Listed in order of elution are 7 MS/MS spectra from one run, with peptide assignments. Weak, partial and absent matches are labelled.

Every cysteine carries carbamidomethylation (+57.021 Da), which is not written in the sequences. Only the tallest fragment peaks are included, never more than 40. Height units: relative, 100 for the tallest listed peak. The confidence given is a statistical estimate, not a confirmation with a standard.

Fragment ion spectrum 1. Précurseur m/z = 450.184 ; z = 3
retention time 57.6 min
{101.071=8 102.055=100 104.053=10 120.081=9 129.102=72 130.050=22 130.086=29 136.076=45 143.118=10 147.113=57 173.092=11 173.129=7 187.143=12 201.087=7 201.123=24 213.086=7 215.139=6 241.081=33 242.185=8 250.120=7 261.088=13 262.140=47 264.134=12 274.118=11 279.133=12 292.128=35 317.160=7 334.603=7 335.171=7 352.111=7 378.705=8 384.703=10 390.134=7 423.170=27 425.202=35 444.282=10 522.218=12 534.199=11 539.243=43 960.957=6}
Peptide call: QYMEEENYDK, probability 0.99
Assigned peaks: 101.071 -> a1; 102.055 -> imm E; 104.053 -> imm M; 129.102 -> y1-H2O; 130.086 -> y1-NH3; 136.076 -> imm Y; 147.113 -> y1; 261.088 -> int ME; 262.140 -> y2; 264.134 -> a2; 274.118 -> b2-H2O; 292.128 -> b2; 390.134 -> int MEE; 423.170 -> b3; 425.202 -> y3; 522.218 -> y4-NH3; 534.199 -> b4-H2O; 539.243 -> y4

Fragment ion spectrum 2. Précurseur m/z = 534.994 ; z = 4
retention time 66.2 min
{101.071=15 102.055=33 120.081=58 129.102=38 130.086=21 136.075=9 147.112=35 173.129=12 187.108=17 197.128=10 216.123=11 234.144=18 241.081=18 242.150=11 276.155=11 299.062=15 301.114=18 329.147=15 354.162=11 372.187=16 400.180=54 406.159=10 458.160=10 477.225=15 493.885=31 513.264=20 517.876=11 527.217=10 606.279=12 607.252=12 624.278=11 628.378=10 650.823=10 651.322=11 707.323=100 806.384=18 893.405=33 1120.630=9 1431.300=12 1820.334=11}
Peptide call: VDNALQSGN[+0.9840]SQESVTEQDSK, probability 0.50 / VDNALQSGNSQ[+0.9840]ESVTEQDSK, probability 0.25 / VDNALQ[+0.9840]SGNSQESVTEQDSK, probability 0.20
The site of the modification is ambiguous.
Assigned peaks for the first candidate: 101.071 -> imm Q; 102.055 -> imm E; 129.102 -> y1-H2O; 130.086 -> y1-NH3; 147.112 -> y1; 187.108 -> a2; 234.144 -> y2; 242.150 -> int LQ; 301.114 -> int DNA; 329.147 -> b3; 354.162 -> y6^2+; 372.187 -> a4; 400.180 -> b4; 477.225 -> y4; 513.264 -> b5; 606.279 -> y5; 707.323 -> y6; 806.384 -> y7; 893.405 -> y8

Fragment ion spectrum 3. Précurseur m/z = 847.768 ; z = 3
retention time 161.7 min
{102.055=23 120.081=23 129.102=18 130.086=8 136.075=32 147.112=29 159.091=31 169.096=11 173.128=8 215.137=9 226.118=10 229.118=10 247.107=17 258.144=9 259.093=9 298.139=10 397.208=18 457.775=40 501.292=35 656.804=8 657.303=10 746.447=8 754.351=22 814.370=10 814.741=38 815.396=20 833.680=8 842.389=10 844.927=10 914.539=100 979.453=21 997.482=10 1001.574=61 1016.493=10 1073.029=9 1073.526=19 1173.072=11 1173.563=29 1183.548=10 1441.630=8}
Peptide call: VPAELDEVGSWEEVSPATAAVRTK, probability 0.98
Assigned peaks: 102.055 -> imm E; 129.102 -> y1-H2O; 130.086 -> y1-NH3; 147.112 -> y1; 159.091 -> imm W; 169.096 -> int PA; 229.118 -> int LD; 259.093 -> int EE; 298.139 -> int PAE; 397.208 -> b4; 457.775 -> y9^2+; 501.292 -> y10^2+; 746.447 -> y7; 754.351 -> b7; 814.741 -> y23^3+; 844.927 -> y16^2+; 914.539 -> y9; 979.453 -> b10-H2O; 997.482 -> b10; 1001.574 -> y10; 1016.493 -> y19^2+; 1073.029 -> y20^2+; 1073.526 -> y20^2+ isotope; 1173.072 -> y22^2+; 1173.563 -> y22^2+ isotope; 1183.548 -> b11; 1441.630 -> b13

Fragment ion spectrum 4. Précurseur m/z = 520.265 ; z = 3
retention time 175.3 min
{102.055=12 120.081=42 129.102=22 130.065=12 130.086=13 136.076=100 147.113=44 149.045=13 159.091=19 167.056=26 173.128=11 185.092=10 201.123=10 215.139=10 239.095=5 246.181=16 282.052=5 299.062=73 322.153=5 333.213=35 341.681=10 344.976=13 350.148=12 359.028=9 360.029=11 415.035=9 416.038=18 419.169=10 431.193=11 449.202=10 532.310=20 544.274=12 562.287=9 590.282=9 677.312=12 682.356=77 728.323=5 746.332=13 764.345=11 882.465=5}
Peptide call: SPYTLDSLYWSVK, probability 0.99
Assigned peaks: 129.102 -> y1-H2O; 130.086 -> y1-NH3; 136.076 -> imm Y; 147.113 -> y1; 159.091 -> imm W; 173.128 -> int SL-CO; 185.092 -> b2; 201.123 -> int SL; 215.139 -> int TL; 246.181 -> y2; 322.153 -> int YW-CO; 333.213 -> y3; 341.681 -> y5^2+; 350.148 -> int YW; 431.193 -> b4-H2O; 449.202 -> b4; 544.274 -> b5-H2O; 562.287 -> b5; 590.282 -> int PYTLD; 677.312 -> b6; 682.356 -> y5; 746.332 -> b7-H2O; 764.345 -> b7; 882.465 -> y7

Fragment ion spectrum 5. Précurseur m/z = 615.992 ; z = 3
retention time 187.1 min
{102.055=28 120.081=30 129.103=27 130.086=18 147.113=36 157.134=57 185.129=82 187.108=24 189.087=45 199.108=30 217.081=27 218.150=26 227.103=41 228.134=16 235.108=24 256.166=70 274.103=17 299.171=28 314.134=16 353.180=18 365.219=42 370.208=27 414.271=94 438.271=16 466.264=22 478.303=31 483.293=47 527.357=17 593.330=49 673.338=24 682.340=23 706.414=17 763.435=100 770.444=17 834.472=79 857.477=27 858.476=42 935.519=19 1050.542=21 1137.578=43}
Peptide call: LAALNPESN[+0.9840]TAGLDIFAK, probability 0.98
Assigned peaks: 102.055 -> imm E; 120.081 -> imm F; 129.103 -> y1-H2O; 130.086 -> y1-NH3; 147.113 -> y1; 157.134 -> a2; 185.129 -> b2; 199.108 -> int PE-CO; 218.150 -> y2; 227.103 -> int PE; 228.134 -> int LN; 256.166 -> b3; 299.171 -> int ALN; 314.134 -> int PES; 365.219 -> y3; 370.208 -> int AALN; 466.264 -> b5-NH3; 478.303 -> y4; 483.293 -> b5; 593.330 -> y5; 673.338 -> y13-H2O^2+; 682.340 -> y13^2+; 706.414 -> y6; 763.435 -> y7; 834.472 -> y8; 935.519 -> y9; 1050.542 -> y10; 1137.578 -> y11
Apparently also in the isolation window: SEGALELADVSNELPGLK (3+), giving 217.081 -> b2; 274.103 -> b3; 414.271 -> y4; 527.357 -> y5; 770.444 -> y7; 857.477 -> y8

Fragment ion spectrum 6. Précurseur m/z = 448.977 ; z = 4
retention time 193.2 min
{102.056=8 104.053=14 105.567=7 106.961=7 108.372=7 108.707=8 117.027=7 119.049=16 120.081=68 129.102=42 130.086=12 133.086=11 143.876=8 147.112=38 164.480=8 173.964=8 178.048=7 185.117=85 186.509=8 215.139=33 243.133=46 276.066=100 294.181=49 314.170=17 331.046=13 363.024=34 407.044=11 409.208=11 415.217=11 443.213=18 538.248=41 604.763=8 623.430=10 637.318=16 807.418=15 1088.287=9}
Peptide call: LEAELGNMQGLVEDFK, probability 0.99
Assigned peaks: 102.056 -> imm E; 104.053 -> imm M; 120.081 -> imm F; 129.102 -> y1-H2O; 130.086 -> y1-NH3; 147.112 -> y1; 215.139 -> a2; 243.133 -> b2; 294.181 -> y2; 314.170 -> b3; 409.208 -> y3; 415.217 -> a4; 443.213 -> b4; 538.248 -> y4; 637.318 -> y5; 807.418 -> y7

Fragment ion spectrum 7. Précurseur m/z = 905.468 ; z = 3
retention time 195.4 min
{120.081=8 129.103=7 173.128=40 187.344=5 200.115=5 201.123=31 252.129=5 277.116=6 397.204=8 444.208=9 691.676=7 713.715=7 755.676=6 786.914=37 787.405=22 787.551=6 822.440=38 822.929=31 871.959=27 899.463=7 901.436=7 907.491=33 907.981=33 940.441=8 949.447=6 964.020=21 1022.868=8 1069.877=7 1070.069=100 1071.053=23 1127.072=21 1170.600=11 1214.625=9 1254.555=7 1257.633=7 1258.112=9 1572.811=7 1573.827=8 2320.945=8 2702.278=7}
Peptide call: SISSSNPDLAVAPGSVDDEVSRILASK, probability 0.90
Assigned peaks: 129.103 -> y1-H2O; 173.128 -> a2; 201.123 -> b2; 397.204 -> int PDLA; 444.208 -> b5-H2O; 786.914 -> y15^2+; 822.440 -> y16^2+; 871.959 -> y17^2+; 899.463 -> prec-H2O^3+; 901.436 -> b9; 907.491 -> y18^2+; 964.020 -> y19^2+; 1070.069 -> y21^2+; 1127.072 -> y22^2+; 1170.600 -> y23^2+; 1214.625 -> y11-H2O; 1257.633 -> y25^2+; 1572.811 -> y15; 1573.827 -> y15 isotope

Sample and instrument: Species sampled: Homo sapiens. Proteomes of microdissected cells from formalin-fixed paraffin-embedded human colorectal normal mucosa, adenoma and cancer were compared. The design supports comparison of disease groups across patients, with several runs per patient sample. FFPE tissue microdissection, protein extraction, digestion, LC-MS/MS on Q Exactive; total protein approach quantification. Experimental condition: material: colorectal tissue, microdissected cells (FFPE); clinical group: cancer. The peptides come from proteins digested with trypsin. Precursors were fragmented using HCD.